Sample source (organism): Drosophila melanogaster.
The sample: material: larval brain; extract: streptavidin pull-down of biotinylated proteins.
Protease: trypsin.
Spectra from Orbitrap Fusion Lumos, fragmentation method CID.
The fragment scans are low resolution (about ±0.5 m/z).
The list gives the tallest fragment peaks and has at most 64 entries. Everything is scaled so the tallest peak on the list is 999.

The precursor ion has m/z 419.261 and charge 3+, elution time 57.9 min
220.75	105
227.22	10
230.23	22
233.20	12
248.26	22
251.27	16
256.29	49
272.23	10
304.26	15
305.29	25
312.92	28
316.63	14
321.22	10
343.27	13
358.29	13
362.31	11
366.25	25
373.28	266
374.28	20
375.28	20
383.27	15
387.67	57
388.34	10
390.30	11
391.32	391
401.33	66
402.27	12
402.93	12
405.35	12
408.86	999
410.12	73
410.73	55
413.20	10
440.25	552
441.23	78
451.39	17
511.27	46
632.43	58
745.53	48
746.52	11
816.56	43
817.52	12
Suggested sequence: (tmtpro)-VVEIAPAPR
Chance of being right: 99%
Molecular formula: C51[13C]7H99N13[15N]2O15 | Monoisotopic mass: 1254.7621 Da | Share of listed intensity explained: 70% | Bonds covered: 3 of 8 | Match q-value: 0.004 | Protein match: Pyruvate carboxylase (Pcb, Q0E9E2) | Position in protein: 276-284 | Observed mass: 1254.761 Da | Order not fixed by the main ion series: V1-E3, P6-R9
Fragment annotation: 408.86 = b5++, 440.25 = y4, 373.28 = b4++, 220.75 = y4++, 441.23 = y4 iso1, 632.43 = b3, 256.29 = y5++, 745.53 = b4, 511.27 = y5, 816.56 = b5, 312.92 = y6++, 817.52 = b5 iso1, 746.52 = b4 iso1